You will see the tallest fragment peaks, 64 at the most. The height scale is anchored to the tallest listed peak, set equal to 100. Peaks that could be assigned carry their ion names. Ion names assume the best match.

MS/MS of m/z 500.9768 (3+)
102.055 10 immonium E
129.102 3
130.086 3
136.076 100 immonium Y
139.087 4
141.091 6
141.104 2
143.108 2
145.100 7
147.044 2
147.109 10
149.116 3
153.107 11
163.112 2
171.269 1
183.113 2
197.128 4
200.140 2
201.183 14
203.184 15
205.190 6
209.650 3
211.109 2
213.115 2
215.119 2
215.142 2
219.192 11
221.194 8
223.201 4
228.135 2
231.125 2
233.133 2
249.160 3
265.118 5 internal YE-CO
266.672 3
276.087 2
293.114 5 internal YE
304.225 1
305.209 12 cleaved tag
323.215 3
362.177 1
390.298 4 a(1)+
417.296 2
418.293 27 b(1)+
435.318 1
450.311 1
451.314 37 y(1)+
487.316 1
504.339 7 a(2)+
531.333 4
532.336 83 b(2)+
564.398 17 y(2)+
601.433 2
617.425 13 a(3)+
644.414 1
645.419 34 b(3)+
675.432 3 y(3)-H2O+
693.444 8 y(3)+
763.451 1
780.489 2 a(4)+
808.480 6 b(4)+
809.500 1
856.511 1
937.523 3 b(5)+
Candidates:
1. [iTRAQ8plex]-LNLYELK[iTRAQ8plex], 0.99
PTMs: an iTRAQ 8-plex tag on the N-terminus and an iTRAQ 8-plex tag on K7
Elemental formula: C56[13C]14H117N15[15N]2O18
Theoretical neutral mass: 1499.9173 Da
Precursor error: -5.8 ppm
Backbone bonds with an ion: 6 of 6
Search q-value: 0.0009
Organism: Capra hircus
Observed mass: 1499.909 Da

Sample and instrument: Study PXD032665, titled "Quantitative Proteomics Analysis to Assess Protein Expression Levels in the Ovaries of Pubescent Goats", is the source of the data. organism=Capra hircus. Proteins were cut into peptides with trypsin. MS/MS acquired on Q Exactive HF.